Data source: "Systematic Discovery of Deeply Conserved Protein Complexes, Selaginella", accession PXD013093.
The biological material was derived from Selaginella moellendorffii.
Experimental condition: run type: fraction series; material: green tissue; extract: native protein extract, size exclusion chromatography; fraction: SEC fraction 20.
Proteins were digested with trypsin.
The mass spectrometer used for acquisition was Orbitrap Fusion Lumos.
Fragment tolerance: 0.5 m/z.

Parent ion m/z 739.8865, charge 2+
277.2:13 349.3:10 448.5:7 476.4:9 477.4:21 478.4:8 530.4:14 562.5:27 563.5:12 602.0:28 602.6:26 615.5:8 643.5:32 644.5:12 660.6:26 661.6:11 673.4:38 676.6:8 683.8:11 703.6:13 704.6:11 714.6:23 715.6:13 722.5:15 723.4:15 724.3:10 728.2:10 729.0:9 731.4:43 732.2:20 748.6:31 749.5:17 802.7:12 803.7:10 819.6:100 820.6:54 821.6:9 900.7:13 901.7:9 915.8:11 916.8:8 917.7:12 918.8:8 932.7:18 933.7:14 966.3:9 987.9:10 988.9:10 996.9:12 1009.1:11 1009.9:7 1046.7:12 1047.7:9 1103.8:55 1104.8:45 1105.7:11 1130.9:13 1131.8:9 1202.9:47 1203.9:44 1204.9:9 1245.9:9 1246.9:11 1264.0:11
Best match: LYVGNIAWNVDSK (99%)
Elemental formula: C68H103N17O20
Calculated mass: 1477.7565 Da
Taxon: Selaginella moellendorffii
Neutral mass: 1477.758 Da
Order not fixed by the main ion series: S12-K13
Marked peaks: 277.2 b2; 349.3 y3; 448.5 y4; 530.4 b5-NH3; 562.5 y5; 563.5 y5 M+1; 643.5 b6-NH3; 644.5 b6-NH3 M+1; 660.6 b6; 661.6 b6 M+1; 683.8 y12^2; 703.6 a7; 714.6 b7-NH3; 715.6 b7-NH3 M+1; 748.6 y6; 749.5 y6 M+1; 819.6 y7; 820.6 y7 M+1; 900.7 b8-NH3; 901.7 b8-NH3 M+1; 917.7 b8; 918.8 b8 M+1; 932.7 y8; 933.7 y8 M+1; 1046.7 y9; 1047.7 y9 M+1; 1103.8 y10; 1104.8 y10 M+1; 1130.9 b10; 1131.8 b10 M+1; 1202.9 y11; 1203.9 y11 M+1; 1245.9 b11